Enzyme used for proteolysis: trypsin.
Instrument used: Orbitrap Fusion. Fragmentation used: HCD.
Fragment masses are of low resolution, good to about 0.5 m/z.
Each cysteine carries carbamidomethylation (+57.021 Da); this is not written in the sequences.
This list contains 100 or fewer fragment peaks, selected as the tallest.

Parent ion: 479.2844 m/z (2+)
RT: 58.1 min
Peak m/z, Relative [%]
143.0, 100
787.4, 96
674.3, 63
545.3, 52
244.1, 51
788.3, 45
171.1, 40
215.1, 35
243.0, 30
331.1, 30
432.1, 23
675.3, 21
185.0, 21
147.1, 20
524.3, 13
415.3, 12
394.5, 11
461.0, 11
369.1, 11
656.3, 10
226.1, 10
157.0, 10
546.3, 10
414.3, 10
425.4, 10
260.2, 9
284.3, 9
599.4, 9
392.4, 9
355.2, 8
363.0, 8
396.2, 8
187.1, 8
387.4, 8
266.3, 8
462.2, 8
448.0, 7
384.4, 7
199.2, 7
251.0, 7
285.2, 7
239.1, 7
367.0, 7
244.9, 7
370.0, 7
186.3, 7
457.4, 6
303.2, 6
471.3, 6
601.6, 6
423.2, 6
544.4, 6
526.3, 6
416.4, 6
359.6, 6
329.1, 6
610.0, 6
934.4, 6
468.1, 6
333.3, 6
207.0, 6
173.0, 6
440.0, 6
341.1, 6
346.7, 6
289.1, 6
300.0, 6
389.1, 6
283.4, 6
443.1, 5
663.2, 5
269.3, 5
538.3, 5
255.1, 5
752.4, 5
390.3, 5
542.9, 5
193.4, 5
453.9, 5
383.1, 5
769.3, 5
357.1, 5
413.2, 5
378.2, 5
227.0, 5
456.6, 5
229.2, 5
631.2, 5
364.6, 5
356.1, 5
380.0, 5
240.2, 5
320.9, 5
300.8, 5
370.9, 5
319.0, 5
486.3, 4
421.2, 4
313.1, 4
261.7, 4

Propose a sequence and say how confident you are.
GILEITSPK
Confidence in the match: 99%
Also possible: nothing close

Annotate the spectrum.
mz,ion
143.0,a2
787.4,y7
674.3,y6
545.3,y5
244.1,y2
788.3,y7+i
171.1,b2
331.1,y3
432.1,y4
675.3,y6+i
147.1,y1
394.5,y7(2+)
656.3,y6-H2O
226.1,y2-H2O
546.3,y5+i
284.3,b3
599.4,a6
526.3,b5
413.2,b4
313.1,y3-H2O

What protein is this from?
M18 family aminopeptidase (HMPREF0389_00449, D6GS92), residues 267 to 275.

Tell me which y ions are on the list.
y1, y2, y3, y4, y5, y6 and y7.